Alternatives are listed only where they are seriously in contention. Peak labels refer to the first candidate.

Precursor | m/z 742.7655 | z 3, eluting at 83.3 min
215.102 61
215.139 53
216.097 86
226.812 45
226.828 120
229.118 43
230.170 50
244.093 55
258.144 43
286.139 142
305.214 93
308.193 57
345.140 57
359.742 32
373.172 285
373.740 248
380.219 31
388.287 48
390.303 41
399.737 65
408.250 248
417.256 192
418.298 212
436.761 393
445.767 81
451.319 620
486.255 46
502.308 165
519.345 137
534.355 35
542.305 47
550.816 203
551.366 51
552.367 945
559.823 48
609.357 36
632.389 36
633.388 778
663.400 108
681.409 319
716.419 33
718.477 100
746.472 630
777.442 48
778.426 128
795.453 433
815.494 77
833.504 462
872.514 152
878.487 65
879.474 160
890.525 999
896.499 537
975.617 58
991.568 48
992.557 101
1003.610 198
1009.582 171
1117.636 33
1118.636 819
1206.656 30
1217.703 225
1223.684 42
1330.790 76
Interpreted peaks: 451.319 = y1 +K[+304.2071], 552.367 = y2 +T, 681.409 = y3 +E, 795.453 = y4 +N, 896.499 = y5 +T, 1009.582 = y6 +L, 1223.684 = y8 +DV, 418.298 = b1 +[+304.2071]-L, 519.345 = b2 +T, 633.388 = b3 +N, 746.472 = b4 +L, 833.504 = b5 +S, 890.525 = b6 +G, 1003.610 = b7 +I, 1118.636 = b8 +D, 1217.703 = b9 +V, 1330.790 = b10 +L, 534.355 = y2-H2O, 663.400 = y3-H2O, 777.442 = y4-H2O, 778.426 = y4-NH3, 878.487 = y5-H2O, 879.474 = y5-NH3, 991.568 = y6-H2O, 992.557 = y6-NH3, 1206.656 = y8-NH3, 815.494 = b5-H2O, 872.514 = b6-H2O, 390.303 = a1, 718.477 = a4, 975.617 = a7, 215.102 = int(DV), 215.139 = int(LT), 216.097 = int(TN), 229.118 = int(ID), 244.093 = int(NE), 258.144 = int(LSG), 286.139 = int(GID), 345.140 = int(TNE), 373.172 = int(SGID), 305.214 = whole tag
Best hit: [+304.2071]-LTNLSGIDVLTNETK[+304.2071] (firm, 99%)
PTMs: a TMTpro tag on the N-terminus and a TMTpro tag on K15 | Monoisotopic mass: 2225.2764 Da | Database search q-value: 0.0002 | Protein match: Spb1 gene forserine protease (AJ428902) related protein (Bd2272, Q6MKV5)

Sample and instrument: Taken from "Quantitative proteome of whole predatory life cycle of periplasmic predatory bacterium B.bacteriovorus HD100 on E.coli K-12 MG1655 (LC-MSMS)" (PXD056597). Source organism: Bdellovibrio bacteriovorus HD100. Sample conditions: strain: HD100 and K-12 MG1655; material: cell pellet; genotype: wild type; medium: Ca/HEPES buffer. The peptides come from proteins digested with trypsin. Instrument used: Orbitrap Fusion Lumos.